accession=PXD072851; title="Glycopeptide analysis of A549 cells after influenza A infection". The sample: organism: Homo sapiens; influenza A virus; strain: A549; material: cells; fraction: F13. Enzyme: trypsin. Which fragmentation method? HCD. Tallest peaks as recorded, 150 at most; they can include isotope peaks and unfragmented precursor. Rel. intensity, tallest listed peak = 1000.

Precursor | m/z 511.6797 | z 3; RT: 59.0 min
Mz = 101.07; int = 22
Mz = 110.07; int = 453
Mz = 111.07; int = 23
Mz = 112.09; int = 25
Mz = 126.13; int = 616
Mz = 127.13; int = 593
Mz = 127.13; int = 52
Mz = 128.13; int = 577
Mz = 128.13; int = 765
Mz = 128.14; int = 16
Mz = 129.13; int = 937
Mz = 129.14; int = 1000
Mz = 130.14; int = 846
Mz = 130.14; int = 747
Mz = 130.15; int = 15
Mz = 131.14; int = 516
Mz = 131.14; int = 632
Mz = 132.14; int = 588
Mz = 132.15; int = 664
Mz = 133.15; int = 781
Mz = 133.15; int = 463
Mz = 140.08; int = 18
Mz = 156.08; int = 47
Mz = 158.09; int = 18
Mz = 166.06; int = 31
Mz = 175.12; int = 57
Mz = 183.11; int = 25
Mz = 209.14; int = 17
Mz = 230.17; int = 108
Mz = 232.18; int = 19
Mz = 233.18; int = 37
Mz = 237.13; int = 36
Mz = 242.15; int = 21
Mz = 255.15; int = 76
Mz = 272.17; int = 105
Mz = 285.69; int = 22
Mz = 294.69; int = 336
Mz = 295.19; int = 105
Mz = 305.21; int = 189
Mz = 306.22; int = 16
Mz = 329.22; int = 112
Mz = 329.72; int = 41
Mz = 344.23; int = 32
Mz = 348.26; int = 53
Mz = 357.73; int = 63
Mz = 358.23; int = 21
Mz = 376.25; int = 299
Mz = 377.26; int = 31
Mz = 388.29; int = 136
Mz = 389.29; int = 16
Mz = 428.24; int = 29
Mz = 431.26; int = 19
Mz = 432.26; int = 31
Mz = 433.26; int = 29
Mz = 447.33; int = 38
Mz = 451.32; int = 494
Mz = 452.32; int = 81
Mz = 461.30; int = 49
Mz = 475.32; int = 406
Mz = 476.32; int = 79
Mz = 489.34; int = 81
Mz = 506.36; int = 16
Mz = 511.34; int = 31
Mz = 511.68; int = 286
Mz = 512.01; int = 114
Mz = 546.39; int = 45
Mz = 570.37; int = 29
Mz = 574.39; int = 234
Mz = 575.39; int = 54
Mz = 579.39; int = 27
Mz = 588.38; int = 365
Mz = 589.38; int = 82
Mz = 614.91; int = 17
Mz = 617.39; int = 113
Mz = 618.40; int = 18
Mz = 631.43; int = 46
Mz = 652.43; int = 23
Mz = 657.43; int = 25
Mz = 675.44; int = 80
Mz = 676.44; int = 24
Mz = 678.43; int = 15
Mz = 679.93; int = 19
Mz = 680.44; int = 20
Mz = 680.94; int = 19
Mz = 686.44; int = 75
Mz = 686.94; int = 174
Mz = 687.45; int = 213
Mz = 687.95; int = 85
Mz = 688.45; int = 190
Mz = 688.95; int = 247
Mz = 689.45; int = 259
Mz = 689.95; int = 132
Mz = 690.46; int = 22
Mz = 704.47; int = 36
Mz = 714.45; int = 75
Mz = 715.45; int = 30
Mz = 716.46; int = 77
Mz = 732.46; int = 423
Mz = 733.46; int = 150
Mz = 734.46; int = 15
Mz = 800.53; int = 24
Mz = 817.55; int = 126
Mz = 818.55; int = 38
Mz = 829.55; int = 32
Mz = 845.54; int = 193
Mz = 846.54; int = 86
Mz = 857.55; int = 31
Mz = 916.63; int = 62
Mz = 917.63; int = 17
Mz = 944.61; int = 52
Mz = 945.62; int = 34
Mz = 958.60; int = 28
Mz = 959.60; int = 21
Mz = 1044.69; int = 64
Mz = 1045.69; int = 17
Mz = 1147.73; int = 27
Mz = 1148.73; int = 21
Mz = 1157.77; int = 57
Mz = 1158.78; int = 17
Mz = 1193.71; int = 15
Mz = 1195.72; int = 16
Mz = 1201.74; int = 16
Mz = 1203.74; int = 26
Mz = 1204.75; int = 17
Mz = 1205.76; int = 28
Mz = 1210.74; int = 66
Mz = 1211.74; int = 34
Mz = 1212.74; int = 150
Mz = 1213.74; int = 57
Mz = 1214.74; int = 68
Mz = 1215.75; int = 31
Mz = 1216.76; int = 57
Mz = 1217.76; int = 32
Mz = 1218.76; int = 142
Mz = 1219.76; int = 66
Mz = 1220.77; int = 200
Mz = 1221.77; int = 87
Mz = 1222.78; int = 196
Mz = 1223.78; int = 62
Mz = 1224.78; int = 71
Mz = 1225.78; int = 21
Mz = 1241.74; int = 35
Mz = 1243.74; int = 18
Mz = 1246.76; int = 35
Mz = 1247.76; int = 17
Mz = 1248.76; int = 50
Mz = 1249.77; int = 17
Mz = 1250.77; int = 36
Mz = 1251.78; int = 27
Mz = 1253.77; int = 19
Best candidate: [+304.2071]-ALQVLK[+304.2071]PR
ID confidence: 90%
Runners-up: -
PTMs: a TMTpro tag on the N-terminus and a TMTpro tag on K6
Elemental formula: C58[13C]14H127N15[15N]4O16
Theoretical neutral mass: 1532.0059 Da
Mass error: +7.4 ppm
Explained intensity: 61%
From protein: Glycerophosphodiester phosphodiesterase 1 (GDE1, Q9NZC3)
Residues: 55-62
Protein's organism: Homo sapiens
Neutral mass: 1532.017 Da
Ion assignments:
129.14  tag reporter
129.13  tag reporter
130.14  tag reporter
133.15  tag reporter
128.13  tag reporter
130.14  tag reporter
132.15  tag reporter
131.14  tag reporter
126.13  tag reporter
127.13  tag reporter
132.14  tag reporter
128.13  tag reporter
131.14  tag reporter
133.15  tag reporter
376.25  b1
511.68  p^3+
687.45  y3-NH3
688.45  y3-NH3 isotope
305.21  intact tag
817.55  y4
512.01  p^3+ isotope
617.39  b3
272.17  y2
489.34  b2
716.46  b4
255.15  y2-NH3
1044.69  y6
916.63  y5
1157.77  y7
175.12  y1
348.26  a1
127.13  tag reporter
631.43  b6^2+
818.55  y4 isotope
704.47  y3
829.55  b5
344.23  y3-NH3^2+
377.26  b1 isotope
579.39  y7^2+
112.09  imm R-NH3
800.53  y4-NH3
101.07  imm Q
618.40  b3 isotope
158.09  y1-NH3
917.63  y5 isotope
1045.69  y6 isotope
1158.78  y7 isotope
128.14  tag reporter
306.22  intact tag isotope
130.15  tag reporter
Likely interfering peptide: [+304.2071]-AVVTGLVHK[+304.2071], charge 3, m/z 511.33; its peaks: y1 451.32, b2 475.32, b3 574.39, y2 588.38, b4 675.44, b5 732.46, b6 845.54, y5 857.55, b7 944.61, y6 958.60